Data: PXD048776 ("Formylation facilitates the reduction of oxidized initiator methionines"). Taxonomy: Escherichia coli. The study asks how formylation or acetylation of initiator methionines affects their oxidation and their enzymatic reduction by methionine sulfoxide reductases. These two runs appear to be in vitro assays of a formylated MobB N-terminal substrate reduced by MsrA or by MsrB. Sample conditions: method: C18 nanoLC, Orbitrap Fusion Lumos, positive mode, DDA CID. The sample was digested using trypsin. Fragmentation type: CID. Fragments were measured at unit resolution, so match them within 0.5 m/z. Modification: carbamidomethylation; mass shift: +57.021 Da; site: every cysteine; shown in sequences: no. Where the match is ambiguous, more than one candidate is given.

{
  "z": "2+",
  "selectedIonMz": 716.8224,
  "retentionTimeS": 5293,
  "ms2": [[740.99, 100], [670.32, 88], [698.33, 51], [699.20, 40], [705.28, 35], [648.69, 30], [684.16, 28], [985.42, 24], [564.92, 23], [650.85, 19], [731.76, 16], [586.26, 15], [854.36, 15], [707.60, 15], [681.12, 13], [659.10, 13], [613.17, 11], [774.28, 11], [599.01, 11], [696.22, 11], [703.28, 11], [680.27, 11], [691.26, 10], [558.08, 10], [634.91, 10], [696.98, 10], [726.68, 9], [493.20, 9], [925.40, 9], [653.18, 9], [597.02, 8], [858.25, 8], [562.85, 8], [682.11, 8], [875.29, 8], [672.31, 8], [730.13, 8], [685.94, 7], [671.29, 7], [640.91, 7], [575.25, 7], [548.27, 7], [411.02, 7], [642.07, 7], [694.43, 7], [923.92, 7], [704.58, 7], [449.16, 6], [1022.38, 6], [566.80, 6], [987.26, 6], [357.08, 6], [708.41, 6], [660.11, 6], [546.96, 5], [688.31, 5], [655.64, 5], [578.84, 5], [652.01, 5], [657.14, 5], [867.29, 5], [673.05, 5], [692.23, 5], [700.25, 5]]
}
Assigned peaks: 411.02 = y_3+, 558.08 = y_4+ or b_5-NH3+, 575.25 = b_5+, 659.10 = y_5+, 660.11 = y_5+ 13C, 703.28 = b_6+, 707.60 = prec-H2O++, 730.13 = y_6+, 774.28 = b_7+, 858.25 = y_7+, 875.29 = b_8+, 987.26 = y_8+, 1022.38 = b_9+
Possible peptides:
  AFNIEQATFNDY (75%)
Precursor neutral mass: 1431.630 Da